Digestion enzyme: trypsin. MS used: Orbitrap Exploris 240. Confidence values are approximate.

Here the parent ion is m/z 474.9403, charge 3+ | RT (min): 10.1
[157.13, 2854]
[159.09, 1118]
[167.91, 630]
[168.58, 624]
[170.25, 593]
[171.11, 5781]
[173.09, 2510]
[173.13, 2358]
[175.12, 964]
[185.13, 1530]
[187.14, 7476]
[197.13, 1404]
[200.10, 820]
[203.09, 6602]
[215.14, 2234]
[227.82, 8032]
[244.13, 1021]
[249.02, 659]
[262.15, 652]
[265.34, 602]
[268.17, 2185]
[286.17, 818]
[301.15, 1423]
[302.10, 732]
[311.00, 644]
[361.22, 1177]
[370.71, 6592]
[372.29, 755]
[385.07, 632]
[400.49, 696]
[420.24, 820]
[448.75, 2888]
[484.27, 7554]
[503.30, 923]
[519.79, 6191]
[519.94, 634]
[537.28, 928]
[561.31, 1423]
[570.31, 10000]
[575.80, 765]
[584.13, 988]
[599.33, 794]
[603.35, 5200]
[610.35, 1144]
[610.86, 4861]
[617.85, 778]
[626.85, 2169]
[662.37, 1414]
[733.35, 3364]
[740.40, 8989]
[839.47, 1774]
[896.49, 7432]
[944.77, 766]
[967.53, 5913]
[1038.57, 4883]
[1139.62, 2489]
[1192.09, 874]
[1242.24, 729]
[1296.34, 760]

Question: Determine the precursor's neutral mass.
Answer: The neutral mass is 1421.799 Da, from (m/z − 1.00728) × 3.

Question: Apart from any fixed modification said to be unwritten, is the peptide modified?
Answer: No reportable modification.

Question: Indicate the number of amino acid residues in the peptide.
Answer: 14 amino acid residues.

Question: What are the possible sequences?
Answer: VAITAAGVHELVSR - near certain

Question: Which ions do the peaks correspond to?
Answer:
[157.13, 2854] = int. AI-CO
[159.09, 1118] = none
[167.91, 630] = none
[168.58, 624] = none
[170.25, 593] = none
[171.11, 5781] = b2
[173.09, 2510] = int. TA
[173.13, 2358] = none
[175.12, 964] = y1
[185.13, 1530] = int. AI
[187.14, 7476] = int. IT-CO
[197.13, 1404] = int. IT-H2O
[200.10, 820] = int. AAG
[203.09, 6602] = none
[215.14, 2234] = int. IT
[227.82, 8032] = none
[244.13, 1021] = int. TAA
[249.02, 659] = none
[262.15, 652] = y2
[265.34, 602] = none
[268.17, 2185] = int. AIT-H2O
[286.17, 818] = int. AIT
[301.15, 1423] = int. TAAG
[302.10, 732] = none
[311.00, 644] = none
[361.22, 1177] = y3
[370.71, 6592] = y6^2+
[372.29, 755] = none
[385.07, 632] = none
[400.49, 696] = none
[420.24, 820] = y7^2+
[448.75, 2888] = y8^2+
[484.27, 7554] = y9^2+
[503.30, 923] = none
[519.79, 6191] = y10^2+
[519.94, 634] = none
[537.28, 928] = none
[561.31, 1423] = y11-H2O^2+
[570.31, 10000] = y11^2+
[575.80, 765] = none
[584.13, 988] = none
[599.33, 794] = none
[603.35, 5200] = y5
[610.35, 1144] = none
[610.86, 4861] = none
[617.85, 778] = y12-H2O^2+
[626.85, 2169] = y12^2+
[662.37, 1414] = y13^2+
[733.35, 3364] = none
[740.40, 8989] = y6
[839.47, 1774] = y7
[896.49, 7432] = y8
[944.77, 766] = none
[967.53, 5913] = y9
[1038.57, 4883] = y10
[1139.62, 2489] = y11
[1192.09, 874] = none
[1242.24, 729] = none
[1296.34, 760] = none